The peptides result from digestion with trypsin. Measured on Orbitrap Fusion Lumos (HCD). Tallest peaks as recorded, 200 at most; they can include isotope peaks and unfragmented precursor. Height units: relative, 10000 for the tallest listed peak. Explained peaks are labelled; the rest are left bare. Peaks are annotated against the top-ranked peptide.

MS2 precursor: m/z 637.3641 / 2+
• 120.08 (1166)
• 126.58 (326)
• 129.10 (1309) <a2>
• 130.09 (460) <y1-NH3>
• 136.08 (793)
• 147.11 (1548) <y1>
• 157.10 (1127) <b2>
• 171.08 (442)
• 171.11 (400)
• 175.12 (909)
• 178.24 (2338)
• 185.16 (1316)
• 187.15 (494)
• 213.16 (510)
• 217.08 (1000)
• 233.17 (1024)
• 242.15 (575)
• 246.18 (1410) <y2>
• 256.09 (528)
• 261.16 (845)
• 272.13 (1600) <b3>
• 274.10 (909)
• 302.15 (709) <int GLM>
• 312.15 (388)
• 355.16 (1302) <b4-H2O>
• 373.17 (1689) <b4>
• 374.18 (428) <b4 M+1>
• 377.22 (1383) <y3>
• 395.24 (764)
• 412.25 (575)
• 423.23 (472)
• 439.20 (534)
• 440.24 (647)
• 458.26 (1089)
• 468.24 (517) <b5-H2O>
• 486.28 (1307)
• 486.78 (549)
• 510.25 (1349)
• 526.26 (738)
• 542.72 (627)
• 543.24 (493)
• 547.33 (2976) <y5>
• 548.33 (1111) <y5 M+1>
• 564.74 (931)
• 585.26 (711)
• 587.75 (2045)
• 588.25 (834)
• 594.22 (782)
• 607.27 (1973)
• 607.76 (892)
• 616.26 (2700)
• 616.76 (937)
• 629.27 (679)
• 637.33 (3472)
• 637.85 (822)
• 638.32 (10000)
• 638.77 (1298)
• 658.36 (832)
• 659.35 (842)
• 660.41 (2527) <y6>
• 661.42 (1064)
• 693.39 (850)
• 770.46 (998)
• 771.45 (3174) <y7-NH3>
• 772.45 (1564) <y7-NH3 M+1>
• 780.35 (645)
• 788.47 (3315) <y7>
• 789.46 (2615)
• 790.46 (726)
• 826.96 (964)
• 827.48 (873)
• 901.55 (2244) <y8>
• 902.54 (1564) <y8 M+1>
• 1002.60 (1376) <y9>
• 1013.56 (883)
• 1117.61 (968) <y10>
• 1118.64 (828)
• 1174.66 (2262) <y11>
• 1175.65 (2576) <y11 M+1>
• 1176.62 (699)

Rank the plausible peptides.
VGDTIQLGLMVK 99%

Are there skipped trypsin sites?
None present.

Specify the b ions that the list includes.
b2, b3 and b4.

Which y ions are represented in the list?
y1, y2, y3, y5, y6, y7, y8, y9, y10 and y11.